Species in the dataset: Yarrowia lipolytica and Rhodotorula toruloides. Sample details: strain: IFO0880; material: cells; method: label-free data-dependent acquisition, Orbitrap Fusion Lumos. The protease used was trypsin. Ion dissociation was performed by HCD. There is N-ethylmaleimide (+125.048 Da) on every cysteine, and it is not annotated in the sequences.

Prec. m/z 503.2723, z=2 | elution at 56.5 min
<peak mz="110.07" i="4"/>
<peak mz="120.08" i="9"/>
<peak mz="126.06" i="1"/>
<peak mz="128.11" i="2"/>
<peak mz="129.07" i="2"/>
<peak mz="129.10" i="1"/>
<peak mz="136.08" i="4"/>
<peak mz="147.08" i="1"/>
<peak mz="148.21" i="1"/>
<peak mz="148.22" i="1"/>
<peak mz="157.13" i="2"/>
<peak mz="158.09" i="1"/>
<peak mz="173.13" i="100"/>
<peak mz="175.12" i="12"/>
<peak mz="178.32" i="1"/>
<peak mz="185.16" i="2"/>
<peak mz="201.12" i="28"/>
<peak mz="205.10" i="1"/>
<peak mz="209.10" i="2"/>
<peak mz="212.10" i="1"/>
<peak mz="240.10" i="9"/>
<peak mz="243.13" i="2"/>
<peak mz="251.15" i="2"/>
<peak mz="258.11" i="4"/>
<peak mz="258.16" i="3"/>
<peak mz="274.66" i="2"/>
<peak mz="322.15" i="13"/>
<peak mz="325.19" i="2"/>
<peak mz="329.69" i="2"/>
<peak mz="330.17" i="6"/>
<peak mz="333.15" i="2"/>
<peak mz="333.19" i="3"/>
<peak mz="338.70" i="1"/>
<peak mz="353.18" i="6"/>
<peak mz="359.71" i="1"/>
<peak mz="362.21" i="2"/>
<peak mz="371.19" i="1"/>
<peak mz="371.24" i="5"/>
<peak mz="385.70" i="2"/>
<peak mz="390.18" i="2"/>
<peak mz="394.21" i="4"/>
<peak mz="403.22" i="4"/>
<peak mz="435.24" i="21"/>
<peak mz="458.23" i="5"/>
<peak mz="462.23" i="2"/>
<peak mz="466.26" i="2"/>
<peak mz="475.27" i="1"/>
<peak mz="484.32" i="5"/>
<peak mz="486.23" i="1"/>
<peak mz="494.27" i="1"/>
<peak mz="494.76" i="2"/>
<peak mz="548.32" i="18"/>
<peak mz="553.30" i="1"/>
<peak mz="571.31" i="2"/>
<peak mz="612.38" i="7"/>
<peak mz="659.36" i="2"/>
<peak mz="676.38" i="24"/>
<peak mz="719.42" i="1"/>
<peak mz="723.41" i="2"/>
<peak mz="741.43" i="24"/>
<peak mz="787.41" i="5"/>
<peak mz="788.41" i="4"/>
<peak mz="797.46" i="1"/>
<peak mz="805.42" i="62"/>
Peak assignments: 175.12 y(1), 322.15 y(2), 435.24 y(3), 548.32 y(4), 274.66 y(4)^2, 676.38 y(5), 338.70 y(5)^2, 805.42 y(6), 403.22 y(6)^2, 201.12 b(2), 330.17 b(3), 571.31 b(5), 158.09 y(1)-17, 258.16 y(2)-64, 371.24 y(3)-64, 484.32 y(4)-64, 612.38 y(5)-64, 659.36 y(5)-17, 741.43 y(6)-64, 787.41 y(6)-18, 788.41 y(6)-17, 394.21 y(6)-18^2, 553.30 b(5)-18, 173.13 a(2), 494.27 prec-18^2, 494.76 prec-17^2, 240.10 EQ-18 internal, 243.13 IE internal, 258.11 EQ internal, 353.18 IEQ-18 internal, 371.19 IEQ internal
Putative IDs:
1) SIEQLLM[+15.9949]R (0.99)
Mods: oxidation on M7; Calculated monoisotopic mass: 1004.5325 Da; Precursor mass error: -2.4 ppm